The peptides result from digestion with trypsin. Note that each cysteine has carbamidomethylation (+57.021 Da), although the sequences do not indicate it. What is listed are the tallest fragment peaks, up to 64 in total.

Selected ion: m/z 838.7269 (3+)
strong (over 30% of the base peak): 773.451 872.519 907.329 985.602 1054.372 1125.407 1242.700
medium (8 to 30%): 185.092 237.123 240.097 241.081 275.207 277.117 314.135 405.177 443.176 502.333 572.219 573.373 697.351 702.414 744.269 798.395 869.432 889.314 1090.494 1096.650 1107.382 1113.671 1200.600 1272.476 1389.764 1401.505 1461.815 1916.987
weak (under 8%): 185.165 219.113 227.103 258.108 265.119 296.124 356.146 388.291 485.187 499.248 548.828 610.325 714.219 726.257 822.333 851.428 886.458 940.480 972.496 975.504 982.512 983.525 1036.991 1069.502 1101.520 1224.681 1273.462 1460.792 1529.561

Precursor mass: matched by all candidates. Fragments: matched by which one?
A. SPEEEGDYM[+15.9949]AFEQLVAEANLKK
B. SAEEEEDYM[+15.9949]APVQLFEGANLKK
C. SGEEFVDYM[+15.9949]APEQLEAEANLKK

A. Matched b and y ion counts: 23 for A, 4 for B and 6 for C.

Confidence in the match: very high
Labelled peaks:
185.092	b(2)
219.113	int(AF)
227.103	int(PE)
240.097	int(EQ-18)
258.108	int(EQ)
275.207	y(2)
277.117	int(FE)
296.124	b(3)-18
314.135	b(3)
356.146	int(PEE)
388.291	y(3)
405.177	int(FEQ)
443.176	b(4)
485.187	int(PEEE)
502.333	y(4)
548.828	y(10)-17^2+
572.219	b(5)
573.373	y(5)
702.414	y(6)
726.257	b(7)-18
744.269	b(7)
773.451	y(7)
872.519	y(8)
889.314	b(8)-18
907.329	b(8)
985.602	y(9)
1054.372	b(9)
1107.382	b(10)-18
1113.671	y(10)
1125.407	b(10)
1224.681	y(11)-18
1242.700	y(11)
1272.476	b(11)
1389.764	y(12)
1401.505	b(12)
1460.792	y(13)
1529.561	b(13)